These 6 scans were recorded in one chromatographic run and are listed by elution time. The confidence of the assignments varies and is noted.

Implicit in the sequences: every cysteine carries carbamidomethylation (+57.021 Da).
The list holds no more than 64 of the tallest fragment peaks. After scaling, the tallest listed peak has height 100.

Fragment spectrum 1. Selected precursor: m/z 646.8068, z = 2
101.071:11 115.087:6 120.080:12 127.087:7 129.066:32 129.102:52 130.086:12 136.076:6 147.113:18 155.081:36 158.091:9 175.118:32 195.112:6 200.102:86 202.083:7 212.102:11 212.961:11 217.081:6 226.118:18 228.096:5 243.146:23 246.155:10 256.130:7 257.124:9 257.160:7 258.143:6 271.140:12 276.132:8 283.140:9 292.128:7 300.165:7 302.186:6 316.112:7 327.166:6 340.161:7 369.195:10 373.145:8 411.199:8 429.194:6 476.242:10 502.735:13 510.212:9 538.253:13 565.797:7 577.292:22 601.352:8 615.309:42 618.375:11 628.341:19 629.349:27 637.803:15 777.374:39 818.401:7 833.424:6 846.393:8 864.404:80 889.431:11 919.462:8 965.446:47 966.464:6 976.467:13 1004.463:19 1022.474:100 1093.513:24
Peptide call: AGAAGTSEATSS[Formyl]VR, 45% or AGAAGTSEATS[Formyl]SVR, 45%
These differ only in where the modification sits.
Observed mass: 1291.599 Da
Annotation (best match):
101.071 11 a2
115.087 6 ?
120.080 12 ?
127.087 7 ?
129.066 32 b2
129.102 52 ?
130.086 12 ?
136.076 6 ?
147.113 18 ?
155.081 36 ?
158.091 9 y1-NH3
175.118 32 y1
195.112 6 ?
200.102 86 b3
202.083 7 ?
212.102 11 ?
212.961 11 ?
217.081 6 int(SE)
226.118 18 ?
228.096 5 ?
243.146 23 a4
246.155 10 ?
256.130 7 ?
257.124 9 int(GAAG)
257.160 7 y2-NH3
258.143 6 ?
271.140 12 b4
276.132 8 ?
283.140 9 ?
292.128 7 ?
300.165 7 ?
302.186 6 ?
316.112 7 ?
327.166 6 ?
340.161 7 ?
369.195 10 ?
373.145 8 ?
411.199 8 b6-H2O
429.194 6 ?
476.242 10 y4
502.735 13 y10-H2O++
510.212 9 ?
538.253 13 y11-H2O++
565.797 7 ?
577.292 22 y5
601.352 8 ?
615.309 42 ?
618.375 11 ?
628.341 19 ?
629.349 27 ?
637.803 15 precursor-H2O++
777.374 39 y7
818.401 7 ?
833.424 6 ?
846.393 8 y8-H2O
864.404 80 y8
889.431 11 ?
919.462 8 ?
965.446 47 y9
966.464 6 ?
976.467 13 ?
1004.463 19 y10-H2O
1022.474 100 y10
1093.513 24 y11

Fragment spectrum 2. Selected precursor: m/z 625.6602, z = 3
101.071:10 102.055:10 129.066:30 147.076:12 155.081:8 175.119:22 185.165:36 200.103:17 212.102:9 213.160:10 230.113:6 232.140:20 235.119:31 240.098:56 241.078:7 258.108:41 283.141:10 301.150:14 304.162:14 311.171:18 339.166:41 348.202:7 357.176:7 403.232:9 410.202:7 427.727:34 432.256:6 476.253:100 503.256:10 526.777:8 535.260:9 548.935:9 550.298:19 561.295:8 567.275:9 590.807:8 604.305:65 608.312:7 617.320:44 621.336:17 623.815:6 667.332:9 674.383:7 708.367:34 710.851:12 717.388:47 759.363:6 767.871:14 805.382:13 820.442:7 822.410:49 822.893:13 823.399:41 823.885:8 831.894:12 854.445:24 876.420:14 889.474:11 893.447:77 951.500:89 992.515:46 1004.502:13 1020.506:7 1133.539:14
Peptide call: IVQNSSLEDSQIEKER, 90%
Bonds covered: 13 of 15; Observed mass: 1873.959 Da; Peptide ends: one end was not made by the enzyme; Residues the ladder does not order: I1-V2, S10-Q11
Annotation:
101.071 10 immonium Q
102.055 10 immonium E
129.066 30 ?
147.076 12 ?
155.081 8 ?
175.119 22 y1
185.165 36 a2
200.103 17 ?
212.102 9 ?
213.160 10 b2
230.113 6 ?
232.140 20 ?
235.119 31 ?
240.098 56 ?
241.078 7 ?
258.108 41 ?
283.141 10 ?
301.150 14 ?
304.162 14 y2
311.171 18 ?
339.166 41 ?
348.202 7 ?
357.176 7 ?
403.232 9 ?
410.202 7 ?
427.727 34 ?
432.256 6 y3
476.253 100 ?
503.256 10 ?
526.777 8 ?
535.260 9 ?
548.935 9 ?
550.298 19 ?
561.295 8 y4
567.275 9 y9++
590.807 8 ?
604.305 65 ?
608.312 7 ?
617.320 44 ?
621.336 17 ?
623.815 6 y10++
667.332 9 y11++
674.383 7 y5
708.367 34 ?
710.851 12 y12++
717.388 47 ?
759.363 6 y13-NH3++
767.871 14 y13++
805.382 13 ?
820.442 7 ?
822.410 49 ?
822.893 13 y14-H2O++
823.399 41 ?
823.885 8 ?
831.894 12 y14++
854.445 24 ?
876.420 14 ?
889.474 11 y7
893.447 77 ?
951.500 89 ?
992.515 46 ?
1004.502 13 y8
1020.506 7 ?
1133.539 14 y9

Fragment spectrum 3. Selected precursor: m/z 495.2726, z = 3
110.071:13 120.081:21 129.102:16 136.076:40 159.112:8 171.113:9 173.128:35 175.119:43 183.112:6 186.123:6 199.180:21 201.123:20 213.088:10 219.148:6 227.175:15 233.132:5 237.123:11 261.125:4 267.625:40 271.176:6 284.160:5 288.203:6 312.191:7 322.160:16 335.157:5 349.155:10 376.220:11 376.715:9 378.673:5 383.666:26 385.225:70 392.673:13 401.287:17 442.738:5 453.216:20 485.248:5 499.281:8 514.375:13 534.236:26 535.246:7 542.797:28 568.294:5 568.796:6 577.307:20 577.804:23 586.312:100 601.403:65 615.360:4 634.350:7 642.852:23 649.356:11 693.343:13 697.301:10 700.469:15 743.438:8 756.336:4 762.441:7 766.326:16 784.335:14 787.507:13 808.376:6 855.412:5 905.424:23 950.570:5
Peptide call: [Formyl]-RHPDYSVSLLLR, 85%
Bonds covered: 9 of 11; Observed mass: 1482.796 Da; Residues the ladder does not order: R1-H2, P3-D4
Annotation:
110.071 13 immonium H
120.081 21 ?
129.102 16 ?
136.076 40 immonium Y
159.112 8 ?
171.113 9 ?
173.128 35 ?
175.119 43 y1
183.112 6 ?
186.123 6 ?
199.180 21 ?
201.123 20 ?
213.088 10 ?
219.148 6 ?
227.175 15 ?
233.132 5 ?
237.123 11 ?
261.125 4 ?
267.625 40 b4++
271.176 6 y2-NH3
284.160 5 ?
288.203 6 y2
312.191 7 ?
322.160 16 b2
335.157 5 ?
349.155 10 b5++
376.220 11 ?
376.715 9 ?
378.673 5 ?
383.666 26 b6-H2O++
385.225 70 ?
392.673 13 b6++
401.287 17 y3
442.738 5 ?
453.216 20 ?
485.248 5 ?
499.281 8 ?
514.375 13 y4
534.236 26 b4
535.246 7 ?
542.797 28 ?
568.294 5 ?
568.796 6 ?
577.307 20 ?
577.804 23 ?
586.312 100 ?
601.403 65 y5
615.360 4 ?
634.350 7 ?
642.852 23 ?
649.356 11 ?
693.343 13 ?
697.301 10 b5
700.469 15 y6
743.438 8 ?
756.336 4 a6
762.441 7 ?
766.326 16 b6-H2O
784.335 14 b6
787.507 13 y7
808.376 6 ?
855.412 5 ?
905.424 23 ?
950.570 5 y8

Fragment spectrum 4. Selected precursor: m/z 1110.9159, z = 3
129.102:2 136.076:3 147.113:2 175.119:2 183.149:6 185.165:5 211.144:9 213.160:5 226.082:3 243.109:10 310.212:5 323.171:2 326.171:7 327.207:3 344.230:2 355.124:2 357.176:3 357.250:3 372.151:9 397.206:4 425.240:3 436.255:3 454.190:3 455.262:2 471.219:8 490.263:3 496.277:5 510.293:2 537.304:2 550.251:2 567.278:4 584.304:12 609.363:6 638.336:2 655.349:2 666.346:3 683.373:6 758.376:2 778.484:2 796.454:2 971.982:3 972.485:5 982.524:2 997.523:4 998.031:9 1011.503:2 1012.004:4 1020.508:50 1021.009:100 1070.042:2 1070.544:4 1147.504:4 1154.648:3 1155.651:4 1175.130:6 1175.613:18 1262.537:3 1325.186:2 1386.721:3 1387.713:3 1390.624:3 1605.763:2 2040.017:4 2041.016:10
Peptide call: LVNQEVLADPLVPPQLTIKDFYMTDS[Formyl]ISR, 45% or LVNQEVLADPLVPPQLTIKDFYMTDSIS[Formyl]R, 45%
These differ only in where the modification sits.
Observed mass: 3329.726 Da
Annotation (best match):
129.102 2 ?
136.076 3 immonium Y
147.113 2 ?
175.119 2 y1
183.149 6 ?
185.165 5 a2
211.144 9 ?
213.160 5 b2
226.082 3 ?
243.109 10 ?
310.212 5 int(PLV)
323.171 2 int(PPQ)
326.171 7 int(DPL)
327.207 3 b3
344.230 2 ?
355.124 2 ?
357.176 3 int(QEV)
357.250 3 ?
372.151 9 int(NQE)
397.206 4 int(LADP)
425.240 3 int(DPLV)
436.255 3 int(PPQL)
454.190 3 ?
455.262 2 b4
471.219 8 int(VNQE)
490.263 3 y4
496.277 5 ?
510.293 2 ?
537.304 2 int(PPQLT)
550.251 2 ?
567.278 4 b5-NH3
584.304 12 b5
609.363 6 ?
638.336 2 ?
655.349 2 ?
666.346 3 b6-NH3
683.373 6 b6
758.376 2 ?
778.484 2 ?
796.454 2 b7
971.982 3 y16++
972.485 5 y16++ M+1
982.524 2 b9
997.523 4 ?
998.031 9 ?
1011.503 2 y17-H2O++
1012.004 4 y17-NH3++
1020.508 50 y17++
1021.009 100 y17++ M+1
1070.042 2 y18++
1070.544 4 y18++ M+1
1147.504 4 y9
1154.648 3 ?
1155.651 4 ?
1175.130 6 ?
1175.613 18 ?
1262.537 3 y10
1325.186 2 ?
1386.721 3 ?
1387.713 3 ?
1390.624 3 y11
1605.763 2 ?
2040.017 4 y17
2041.016 10 y17 M+1

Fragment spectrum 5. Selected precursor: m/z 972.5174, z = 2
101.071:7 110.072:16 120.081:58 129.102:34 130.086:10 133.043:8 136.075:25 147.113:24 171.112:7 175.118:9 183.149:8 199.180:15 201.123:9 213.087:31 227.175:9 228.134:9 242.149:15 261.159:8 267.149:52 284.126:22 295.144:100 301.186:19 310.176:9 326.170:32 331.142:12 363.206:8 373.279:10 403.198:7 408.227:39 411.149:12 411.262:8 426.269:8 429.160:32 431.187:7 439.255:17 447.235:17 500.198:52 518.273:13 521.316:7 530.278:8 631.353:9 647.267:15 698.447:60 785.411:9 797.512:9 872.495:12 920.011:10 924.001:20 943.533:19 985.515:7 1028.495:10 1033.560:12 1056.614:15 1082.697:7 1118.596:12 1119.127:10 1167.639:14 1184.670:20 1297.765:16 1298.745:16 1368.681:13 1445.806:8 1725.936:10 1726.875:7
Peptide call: [Formyl]-TSPDAFIQLALQLAHYK, 75% or TS[Formyl]PDAFIQLALQLAHYK, 10% or T[Formyl]SPDAFIQLALQLAHYK, 5%
These differ only in where the modification sits.
Observed mass: 1943.020 Da
Annotation (best match):
101.071 7 immonium Q
110.072 16 immonium H
120.081 58 immonium F
129.102 34 y1-H2O
130.086 10 y1-NH3
133.043 8 ?
136.075 25 immonium Y
147.113 24 y1
171.112 7 ?
175.118 9 ?
183.149 8 ?
199.180 15 ?
201.123 9 ?
213.087 31 ?
227.175 9 ?
228.134 9 ?
242.149 15 ?
261.159 8 ?
267.149 52 ?
284.126 22 int(PDA)
295.144 100 ?
301.186 19 ?
310.176 9 y2
326.170 32 ?
331.142 12 ?
363.206 8 ?
373.279 10 ?
403.198 7 ?
408.227 39 ?
411.149 12 b4-H2O
411.262 8 ?
426.269 8 int(IQLA)
429.160 32 b4
431.187 7 ?
439.255 17 ?
447.235 17 y3
500.198 52 b5
518.273 13 y4
521.316 7 ?
530.278 8 ?
631.353 9 y5
647.267 15 b6
698.447 60 ?
785.411 9 ?
797.512 9 ?
872.495 12 y7
920.011 10 ?
924.001 20 ?
943.533 19 y8
985.515 7 ?
1028.495 10 ?
1033.560 12 ?
1056.614 15 y9
1082.697 7 ?
1118.596 12 ?
1119.127 10 ?
1167.639 14 y10-NH3
1184.670 20 y10
1297.765 16 y11
1298.745 16 ?
1368.681 13 ?
1445.806 8 ?
1725.936 10 ?
1726.875 7 ?

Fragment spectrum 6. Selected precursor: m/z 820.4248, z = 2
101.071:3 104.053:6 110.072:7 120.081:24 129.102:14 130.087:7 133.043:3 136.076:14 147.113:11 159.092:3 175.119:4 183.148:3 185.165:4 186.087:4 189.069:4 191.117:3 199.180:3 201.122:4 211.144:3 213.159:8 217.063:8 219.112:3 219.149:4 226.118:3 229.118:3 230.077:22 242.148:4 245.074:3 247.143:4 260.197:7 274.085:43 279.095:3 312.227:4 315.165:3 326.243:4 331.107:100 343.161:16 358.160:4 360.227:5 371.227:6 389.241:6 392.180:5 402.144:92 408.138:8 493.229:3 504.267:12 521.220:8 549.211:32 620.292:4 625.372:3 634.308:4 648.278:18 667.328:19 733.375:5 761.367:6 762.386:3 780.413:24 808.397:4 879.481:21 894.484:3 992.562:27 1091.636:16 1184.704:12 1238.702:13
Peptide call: [Formyl]-GMGGAFVLVLYDEIK, 90%
Bonds covered: 13 of 14; Observed mass: 1638.835 Da; Residues the ladder does not order: G1-M2
Annotation:
101.071 3 ?
104.053 6 immonium M
110.072 7 ?
120.081 24 immonium F
129.102 14 y1-H2O
130.087 7 y1-NH3
133.043 3 ?
136.076 14 immonium Y
147.113 11 y1
159.092 3 ?
175.119 4 ?
183.148 3 ?
185.165 4 int(VL-CO)
186.087 4 int(GGA)
189.069 4 a2
191.117 3 int(AF-CO)
199.180 3 ?
201.122 4 ?
211.144 3 ?
213.159 8 int(VL)
217.063 8 b2
219.112 3 int(AF)
219.149 4 int(FV-CO)
226.118 3 ?
229.118 3 ?
230.077 22 ?
242.148 4 ?
245.074 3 int(DE)
247.143 4 int(FV)
260.197 7 y2
274.085 43 b3
279.095 3 int(YD)
312.227 4 int(VLV)
315.165 3 ?
326.243 4 int(LVL)
331.107 100 b4
343.161 16 ?
358.160 4 int(DEI)
360.227 5 int(FVL)
371.227 6 y3-H2O
389.241 6 y3
392.180 5 int(LYD)
402.144 92 b5
408.138 8 int(YDE)
493.229 3 ?
504.267 12 y4
521.220 8 a6
549.211 32 b6
620.292 4 ?
625.372 3 ?
634.308 4 ?
648.278 18 b7
667.328 19 y5
733.375 5 ?
761.367 6 b8
762.386 3 ?
780.413 24 y6
808.397 4 ?
879.481 21 y7
894.484 3 ?
992.562 27 y8
1091.636 16 y9
1184.704 12 ?
1238.702 13 y10

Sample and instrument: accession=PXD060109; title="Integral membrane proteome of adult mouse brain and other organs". Biological source: Mus musculus. Digest: trypsin.